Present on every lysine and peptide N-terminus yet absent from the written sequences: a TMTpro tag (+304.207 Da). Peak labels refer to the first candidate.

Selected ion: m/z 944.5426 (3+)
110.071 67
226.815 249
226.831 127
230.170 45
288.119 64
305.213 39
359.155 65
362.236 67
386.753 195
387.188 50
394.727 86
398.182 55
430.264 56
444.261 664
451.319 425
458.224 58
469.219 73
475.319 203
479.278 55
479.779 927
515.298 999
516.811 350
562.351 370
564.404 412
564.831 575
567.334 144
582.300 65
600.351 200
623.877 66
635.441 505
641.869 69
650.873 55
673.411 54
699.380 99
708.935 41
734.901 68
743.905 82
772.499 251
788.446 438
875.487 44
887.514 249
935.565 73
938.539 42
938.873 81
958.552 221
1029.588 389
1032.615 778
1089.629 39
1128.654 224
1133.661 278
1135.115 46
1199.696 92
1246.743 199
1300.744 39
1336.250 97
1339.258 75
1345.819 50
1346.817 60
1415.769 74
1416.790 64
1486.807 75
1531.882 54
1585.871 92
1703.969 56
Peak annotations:
- immonium H, 110.071
- internal ATD, 288.119
- tag ion, 305.213
- internal ATDA, 359.155
- b1, 362.236
- y4^2+, 386.753
- internal VATD, 387.188
- internal PYH, 398.182
- y1, 451.319
- internal PYHA, 469.219
- b2, 475.319
- y6^2+, 516.811
- b3, 562.351
- y2, 564.404
- y7^2+, 567.334
- internal PYHAI, 582.300
- y8^2+, 623.877
- y3, 635.441
- y9^2+, 673.411
- y10^2+, 708.935
- y4, 772.499
- b5, 788.446
- b6, 887.514
- y5, 935.565
- precursor-H2O^3+, 938.539
- precursor-NH3^3+, 938.873
- b7, 958.552
- b8, 1029.588
- y6, 1032.615
- b9, 1128.654
- y7, 1133.661
- b10, 1199.696
- y8, 1246.743
- b11, 1300.744
- y9, 1345.819
- y9 isotope, 1346.817
- b12, 1415.769
- b13, 1486.807
- y11, 1531.882
- b14, 1585.871
- y13, 1703.969
Rank 1: GISPEVAAVATDAVLTPYHAIK, 0.99
Chemical formula: C117[13C]14H213N27[15N]4O37; Theoretical neutral mass: 2830.6090 Da; Precursor error: -1.1 ppm; Intensity explained: 60%; Bond coverage: 20 of 21; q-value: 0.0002; From protein: Putative alcohol dehydrogenase I (adh, Q6MJG4); Position in protein: 137-158; Organism: Bdellovibrio bacteriovorus; Measured neutral mass: 2830.606 Da; Order taken from the database: P4-E5

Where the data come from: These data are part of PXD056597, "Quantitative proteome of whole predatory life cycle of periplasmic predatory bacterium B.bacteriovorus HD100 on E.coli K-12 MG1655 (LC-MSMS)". Organism: Bdellovibrio bacteriovorus HD100. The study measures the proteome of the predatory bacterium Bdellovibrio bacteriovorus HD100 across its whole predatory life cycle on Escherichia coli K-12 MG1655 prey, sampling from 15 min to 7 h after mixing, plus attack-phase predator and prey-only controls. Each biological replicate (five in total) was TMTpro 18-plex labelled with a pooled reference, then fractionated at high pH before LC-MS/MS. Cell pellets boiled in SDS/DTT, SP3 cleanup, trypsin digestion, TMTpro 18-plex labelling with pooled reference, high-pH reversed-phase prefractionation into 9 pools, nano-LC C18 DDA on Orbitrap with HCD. Sample details: strain: HD100 and K-12 MG1655; material: cell pellet; genotype: wild type; medium: Ca/HEPES buffer. Proteolysis was carried out with trypsin. Instrument: Orbitrap Fusion Lumos.